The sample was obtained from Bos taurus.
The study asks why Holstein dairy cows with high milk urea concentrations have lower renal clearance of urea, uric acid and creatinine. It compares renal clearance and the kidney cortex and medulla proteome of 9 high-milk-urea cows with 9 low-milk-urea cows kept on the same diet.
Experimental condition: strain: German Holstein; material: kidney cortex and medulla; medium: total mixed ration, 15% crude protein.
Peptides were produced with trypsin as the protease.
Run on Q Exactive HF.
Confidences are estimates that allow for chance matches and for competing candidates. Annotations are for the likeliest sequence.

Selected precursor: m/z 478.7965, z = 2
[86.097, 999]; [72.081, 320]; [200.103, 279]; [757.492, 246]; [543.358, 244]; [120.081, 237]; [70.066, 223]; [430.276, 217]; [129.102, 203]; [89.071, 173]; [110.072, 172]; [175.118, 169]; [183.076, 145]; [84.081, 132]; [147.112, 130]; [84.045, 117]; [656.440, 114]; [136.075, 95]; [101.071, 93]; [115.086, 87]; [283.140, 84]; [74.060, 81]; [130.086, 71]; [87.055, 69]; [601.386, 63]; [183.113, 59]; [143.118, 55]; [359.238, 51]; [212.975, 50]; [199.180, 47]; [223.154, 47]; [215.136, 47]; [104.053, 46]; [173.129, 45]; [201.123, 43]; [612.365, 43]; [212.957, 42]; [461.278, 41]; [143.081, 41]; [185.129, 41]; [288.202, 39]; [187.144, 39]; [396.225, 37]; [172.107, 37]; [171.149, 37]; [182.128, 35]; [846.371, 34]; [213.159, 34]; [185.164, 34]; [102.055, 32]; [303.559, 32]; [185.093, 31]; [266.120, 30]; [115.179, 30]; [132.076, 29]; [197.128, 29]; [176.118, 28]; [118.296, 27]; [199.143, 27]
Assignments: immonium T (74.060) | immonium Q-17 (84.045) | immonium L/I (86.097) | immonium Q (101.071) | int. AA-28 (115.086) | int. AA (143.081) | a2 (172.107) | y1 (175.118) | b2-17 (183.076) | int. LA (185.129) | int. TL-28 (187.144) | int. TL-18 (197.128) | b2 (200.103) | int. TL (215.136) | b3-18 (283.140) | y2 (288.202) | y3 (359.238) | b4-18 (396.225) | y4 (430.276) | y5 (543.358) | y6 (656.440) | y7 (757.492)
First choice: AQTLLAAIR
Confidence: almost certain
Modified residues: none; Elemental formula: C42H77N13O12; Explained intensity: 53%; Bonds covered: 7 of 8; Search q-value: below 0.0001; Protein's organism: Bos taurus; Observed mass: 955.578 Da